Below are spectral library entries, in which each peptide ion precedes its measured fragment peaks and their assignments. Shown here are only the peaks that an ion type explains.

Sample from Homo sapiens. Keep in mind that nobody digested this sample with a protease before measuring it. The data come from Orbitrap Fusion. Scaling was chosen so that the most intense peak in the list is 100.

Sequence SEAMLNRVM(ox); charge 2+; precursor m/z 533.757
'166.053' '7' [y1+]
'189.087' '63' [a2+]
'217.082' '97' [b2+]
'288.119' '64' [b3+]
'384.235' '7' [internal-LNR]
'421.224' '6' [y3+]
'471.269' '21' [y4-CH4SO+]
'584.352' '46' [y5-CH4SO+]
'648.352' '96' [y5+]
'715.392' '60' [y6-CH4SO+]
'779.392' '48' [y6+]
'786.431' '98' [y7-CH4SO+]
'802.388' '13' [b7+]
'850.430' '100' [y7+]
Confidence: near certain, 99%